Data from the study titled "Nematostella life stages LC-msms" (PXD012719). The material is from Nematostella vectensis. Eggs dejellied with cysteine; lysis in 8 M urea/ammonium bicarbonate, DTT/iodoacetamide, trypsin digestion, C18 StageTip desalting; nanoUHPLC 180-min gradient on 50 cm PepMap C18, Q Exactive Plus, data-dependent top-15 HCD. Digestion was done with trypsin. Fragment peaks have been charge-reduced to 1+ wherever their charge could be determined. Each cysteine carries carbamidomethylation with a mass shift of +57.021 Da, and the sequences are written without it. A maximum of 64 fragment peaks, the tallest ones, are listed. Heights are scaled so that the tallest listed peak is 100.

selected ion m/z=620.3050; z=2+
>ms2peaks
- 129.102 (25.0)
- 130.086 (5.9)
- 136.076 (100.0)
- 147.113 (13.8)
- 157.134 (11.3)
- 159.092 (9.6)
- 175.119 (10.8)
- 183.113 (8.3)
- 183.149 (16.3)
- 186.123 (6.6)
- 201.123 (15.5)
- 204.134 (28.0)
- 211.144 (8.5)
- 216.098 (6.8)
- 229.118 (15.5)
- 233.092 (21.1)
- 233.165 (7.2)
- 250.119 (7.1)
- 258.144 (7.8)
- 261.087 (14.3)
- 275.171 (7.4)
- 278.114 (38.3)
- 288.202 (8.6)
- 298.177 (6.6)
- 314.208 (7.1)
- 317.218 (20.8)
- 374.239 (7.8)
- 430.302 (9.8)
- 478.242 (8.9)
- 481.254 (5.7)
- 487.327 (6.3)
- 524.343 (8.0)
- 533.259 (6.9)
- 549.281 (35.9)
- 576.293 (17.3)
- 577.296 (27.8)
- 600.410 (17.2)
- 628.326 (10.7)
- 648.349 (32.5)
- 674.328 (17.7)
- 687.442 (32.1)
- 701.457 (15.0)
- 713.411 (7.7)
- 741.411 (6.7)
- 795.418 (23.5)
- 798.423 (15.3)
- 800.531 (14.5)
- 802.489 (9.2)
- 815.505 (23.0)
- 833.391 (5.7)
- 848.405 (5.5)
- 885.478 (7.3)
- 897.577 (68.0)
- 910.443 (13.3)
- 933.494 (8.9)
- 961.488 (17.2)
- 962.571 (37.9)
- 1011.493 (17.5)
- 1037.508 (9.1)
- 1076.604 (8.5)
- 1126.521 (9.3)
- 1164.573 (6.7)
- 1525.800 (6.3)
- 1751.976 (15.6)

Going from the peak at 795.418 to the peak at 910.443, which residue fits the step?
Subtraction gives 115.025, which matches the residue mass of aspartate (D) (115.027).

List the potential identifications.
LDTDFVAMATR
Estimated probability: 0.99
Also possible: none

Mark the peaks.
- 175.119: y1 +R
- 478.242: y4 +MAT
- 549.281: y5 +A
- 648.349: y6 +V
- 795.418: y7 +F
- 910.443: y8 +D
- 1011.493: y9 +T
- 1126.521: y10 +D
- 229.118: b2 +LD
- 201.123: a2